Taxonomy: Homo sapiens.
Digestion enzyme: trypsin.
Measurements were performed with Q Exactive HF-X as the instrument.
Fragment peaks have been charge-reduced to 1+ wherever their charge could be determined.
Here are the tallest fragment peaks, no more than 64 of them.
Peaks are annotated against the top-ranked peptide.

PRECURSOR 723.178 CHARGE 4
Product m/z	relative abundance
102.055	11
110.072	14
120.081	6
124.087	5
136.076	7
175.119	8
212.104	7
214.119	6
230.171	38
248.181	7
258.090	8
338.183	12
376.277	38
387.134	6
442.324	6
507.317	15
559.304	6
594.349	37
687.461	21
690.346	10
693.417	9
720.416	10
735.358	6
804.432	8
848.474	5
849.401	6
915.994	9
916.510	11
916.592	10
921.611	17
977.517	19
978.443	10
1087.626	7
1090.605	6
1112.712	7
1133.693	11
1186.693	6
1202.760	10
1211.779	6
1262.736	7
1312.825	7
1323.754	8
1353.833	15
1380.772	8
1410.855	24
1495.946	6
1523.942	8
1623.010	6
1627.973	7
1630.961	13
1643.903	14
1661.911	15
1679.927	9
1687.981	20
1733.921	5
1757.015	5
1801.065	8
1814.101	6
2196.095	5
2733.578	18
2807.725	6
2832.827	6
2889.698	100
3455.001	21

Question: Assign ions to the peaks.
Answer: 175.12 y1 +R, 921.61 y5, 1133.69 y7 +PD, 1262.74 y8 +E, 916.59 b4, 1112.71 b6 +PV, 1211.78 b7 +V, 1312.83 b8 +T, 1627.97 b11 +ISD, 1757.02 b12 +E, 1661.91 y12-NH3, 2889.70 p, 102.06 imm. E, 136.08 imm. Y, 230.17 cleaved tag

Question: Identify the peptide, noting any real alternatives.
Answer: (tmt)-DLTK(tmt)PVVTISDEPDILYK(tmt)R [0.98]